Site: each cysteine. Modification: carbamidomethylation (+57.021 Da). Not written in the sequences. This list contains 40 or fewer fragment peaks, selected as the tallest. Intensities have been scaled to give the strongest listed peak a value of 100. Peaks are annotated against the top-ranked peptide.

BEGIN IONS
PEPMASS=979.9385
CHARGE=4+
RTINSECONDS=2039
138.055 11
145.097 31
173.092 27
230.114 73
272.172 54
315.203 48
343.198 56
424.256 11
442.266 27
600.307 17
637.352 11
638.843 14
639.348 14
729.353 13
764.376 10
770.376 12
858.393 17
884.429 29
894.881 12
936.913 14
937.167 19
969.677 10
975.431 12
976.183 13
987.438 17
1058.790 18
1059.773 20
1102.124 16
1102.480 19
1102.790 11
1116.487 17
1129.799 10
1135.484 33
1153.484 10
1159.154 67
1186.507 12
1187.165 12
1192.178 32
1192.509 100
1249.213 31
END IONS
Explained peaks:
* 145.097 = a2
* 173.092 = b2
* 230.114 = b3
* 272.172 = y2
* 315.203 = a4
* 343.198 = b4
* 424.256 = b5-H2O
* 442.266 = b5
* 600.307 = y6
* 729.353 = y7
* 858.393 = y8
* 884.429 = b17-NH3++
* 936.913 = y33++++
* 937.167 = y33++++ isotope
* 975.431 = p-H2O++++
* 987.438 = y9
* 1058.790 = y27+++
* 1116.487 = y10
* 1135.484 = y29+++
* 1159.154 = y30+++
* 1192.178 = y31+++
* 1192.509 = y31+++ isotope
Top hit: TAGLVATEPARGQCEDKDEEEKEEQEEEEGAAEPR (good)
Chemical formula: C157H250N46O69S
Theoretical neutral mass: 3915.7188 Da
Backbone bonds with an ion: 12 of 34
Observed mass: 3915.725 Da
Residues whose order the peaks leave open: T1-A2, T7-E8, P9-Q25, G30-E33, P34-R35

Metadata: The analysed material came from Homo sapiens. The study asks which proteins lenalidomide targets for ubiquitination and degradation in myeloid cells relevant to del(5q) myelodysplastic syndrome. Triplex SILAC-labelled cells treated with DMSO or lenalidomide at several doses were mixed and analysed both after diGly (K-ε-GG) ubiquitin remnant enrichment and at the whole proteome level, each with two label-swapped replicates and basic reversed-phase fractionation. Enzymatic digestion was performed using trypsin. Peptide fragmentation: HCD.